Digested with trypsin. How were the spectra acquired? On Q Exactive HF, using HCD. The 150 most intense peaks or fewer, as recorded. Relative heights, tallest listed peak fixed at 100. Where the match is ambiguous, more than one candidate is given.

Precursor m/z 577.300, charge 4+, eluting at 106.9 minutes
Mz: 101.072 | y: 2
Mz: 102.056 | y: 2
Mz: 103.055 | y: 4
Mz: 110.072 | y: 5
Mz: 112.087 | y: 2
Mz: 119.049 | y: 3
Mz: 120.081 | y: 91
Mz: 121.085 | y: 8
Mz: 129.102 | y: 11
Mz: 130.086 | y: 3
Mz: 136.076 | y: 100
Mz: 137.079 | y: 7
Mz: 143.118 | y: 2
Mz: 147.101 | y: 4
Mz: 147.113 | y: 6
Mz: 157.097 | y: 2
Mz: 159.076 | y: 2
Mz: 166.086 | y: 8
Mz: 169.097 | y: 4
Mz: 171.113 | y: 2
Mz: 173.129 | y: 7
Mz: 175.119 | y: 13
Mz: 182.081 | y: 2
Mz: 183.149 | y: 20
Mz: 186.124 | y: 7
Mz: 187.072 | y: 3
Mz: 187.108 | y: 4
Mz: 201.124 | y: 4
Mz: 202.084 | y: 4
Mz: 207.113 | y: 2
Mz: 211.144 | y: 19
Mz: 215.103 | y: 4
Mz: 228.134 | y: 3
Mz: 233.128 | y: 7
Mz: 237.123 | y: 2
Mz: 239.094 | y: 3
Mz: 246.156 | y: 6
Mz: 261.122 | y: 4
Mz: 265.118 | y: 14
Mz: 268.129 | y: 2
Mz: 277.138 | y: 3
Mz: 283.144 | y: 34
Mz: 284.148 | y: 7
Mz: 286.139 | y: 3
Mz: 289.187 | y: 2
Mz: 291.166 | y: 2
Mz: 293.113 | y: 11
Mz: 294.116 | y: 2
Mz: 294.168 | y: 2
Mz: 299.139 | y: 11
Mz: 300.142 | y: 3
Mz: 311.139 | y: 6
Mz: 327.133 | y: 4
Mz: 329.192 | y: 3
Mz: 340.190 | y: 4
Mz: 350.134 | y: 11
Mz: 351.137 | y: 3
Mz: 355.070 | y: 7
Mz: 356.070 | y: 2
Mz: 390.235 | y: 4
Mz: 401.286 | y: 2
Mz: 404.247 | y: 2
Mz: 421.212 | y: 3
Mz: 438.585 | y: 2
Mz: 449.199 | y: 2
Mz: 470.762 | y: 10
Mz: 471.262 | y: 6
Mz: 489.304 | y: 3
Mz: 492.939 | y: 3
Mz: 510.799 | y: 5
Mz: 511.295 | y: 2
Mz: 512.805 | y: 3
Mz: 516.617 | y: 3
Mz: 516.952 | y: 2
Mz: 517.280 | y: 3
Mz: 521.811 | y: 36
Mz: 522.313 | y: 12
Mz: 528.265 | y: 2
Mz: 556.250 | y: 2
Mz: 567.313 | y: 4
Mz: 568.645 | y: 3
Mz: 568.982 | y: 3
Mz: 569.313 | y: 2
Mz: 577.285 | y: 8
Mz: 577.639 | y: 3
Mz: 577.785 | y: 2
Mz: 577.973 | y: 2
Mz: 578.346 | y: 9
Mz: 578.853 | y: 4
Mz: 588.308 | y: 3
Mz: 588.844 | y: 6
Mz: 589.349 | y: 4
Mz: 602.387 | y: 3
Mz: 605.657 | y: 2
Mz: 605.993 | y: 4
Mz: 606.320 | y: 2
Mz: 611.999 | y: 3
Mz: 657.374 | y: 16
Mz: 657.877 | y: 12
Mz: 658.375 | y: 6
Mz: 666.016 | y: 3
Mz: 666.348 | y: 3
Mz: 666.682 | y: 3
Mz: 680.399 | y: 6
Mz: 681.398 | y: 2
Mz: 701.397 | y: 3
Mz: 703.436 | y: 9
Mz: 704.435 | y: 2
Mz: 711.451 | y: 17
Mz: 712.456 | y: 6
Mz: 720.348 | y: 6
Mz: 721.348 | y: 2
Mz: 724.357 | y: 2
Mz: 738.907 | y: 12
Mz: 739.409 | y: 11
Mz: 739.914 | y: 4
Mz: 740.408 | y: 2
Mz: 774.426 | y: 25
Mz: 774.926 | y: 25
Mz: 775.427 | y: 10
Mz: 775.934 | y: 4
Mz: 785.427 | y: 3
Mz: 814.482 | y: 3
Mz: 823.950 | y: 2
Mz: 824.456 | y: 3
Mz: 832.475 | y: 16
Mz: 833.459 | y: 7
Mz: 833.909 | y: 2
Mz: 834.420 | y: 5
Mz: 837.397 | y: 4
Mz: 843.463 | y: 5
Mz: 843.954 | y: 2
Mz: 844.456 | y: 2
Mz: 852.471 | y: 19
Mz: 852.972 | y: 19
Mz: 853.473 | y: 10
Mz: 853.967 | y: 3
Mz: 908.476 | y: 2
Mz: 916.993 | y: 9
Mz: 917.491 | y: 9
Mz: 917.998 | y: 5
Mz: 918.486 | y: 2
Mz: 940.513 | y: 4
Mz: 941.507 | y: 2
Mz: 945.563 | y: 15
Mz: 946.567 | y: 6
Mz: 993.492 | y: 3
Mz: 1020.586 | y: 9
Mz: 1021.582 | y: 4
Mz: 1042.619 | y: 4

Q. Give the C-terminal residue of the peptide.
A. Arginine, symbol R.

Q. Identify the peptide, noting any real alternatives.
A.
  FYYEGVAYHRPPDGGPVLLR [99%]

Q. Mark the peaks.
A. [(102.056, "imm E"), (110.072, "imm H"), (112.087, "imm R-NH3"), (120.081, "imm F"), (121.085, "imm F isotope"), (129.102, "internal GV-CO"), (136.076, "imm Y"), (137.079, "imm Y isotope"), (143.118, "internal VA-CO"), (157.097, "internal GV"), (159.076, "internal EG-CO"), (171.113, "internal VA"), (175.119, "y1"), (187.072, "internal EG"), (228.134, "internal GVA"), (265.118, "internal YE-CO"), (268.129, "internal EGV-H2O"), (283.144, "a2"), (284.148, "a2 isotope"), (286.139, "internal EGV"), (293.113, "internal YE"), (294.116, "internal YE isotope"), (294.168, "internal HR"), (299.139, "internal YY-CO"), (300.142, "internal YY-CO isotope"), (311.139, "b2"), (327.133, "internal YY"), (350.134, "internal YEG"), (351.137, "internal YEG isotope"), (401.286, "y3"), (438.585, "y12^3"), (449.199, "internal YEGV"), (492.939, "y13^3"), (510.799, "y10^2"), (516.617, "y14^3"), (516.952, "y14^3 isotope"), (528.265, "internal AYHR"), (568.645, "y16^3"), (568.982, "y16^3 isotope"), (569.313, "y16^3 2nd isotope"), (588.844, "y11^2"), (589.349, "y11^2 isotope"), (657.374, "y12^2"), (657.877, "y12^2 isotope"), (658.375, "y12^2 2nd isotope"), (666.016, "y18^3"), (666.348, "y18^3 isotope"), (666.682, "y18^3 2nd isotope"), (711.451, "y7"), (712.456, "y7 isotope"), (738.907, "y13^2"), (739.409, "y13^2 isotope"), (739.914, "y13^2 2nd isotope"), (774.426, "y14^2"), (774.926, "y14^2 isotope"), (775.427, "y14^2 2nd isotope"), (775.934, "y14^2 3rd isotope"), (823.950, "y15^2"), (824.456, "y15^2 isotope"), (843.463, "y16-H2O^2"), (843.954, "y16-NH3^2"), (844.456, "y16-NH3^2 isotope"), (852.471, "y16^2"), (852.972, "y16^2 isotope"), (853.473, "y16^2 2nd isotope"), (853.967, "y16^2 3rd isotope"), (908.476, "y17-NH3^2"), (916.993, "y17^2"), (917.491, "y17^2 isotope"), (917.998, "y17^2 2nd isotope"), (1020.586, "y10"), (1021.582, "y10 isotope")]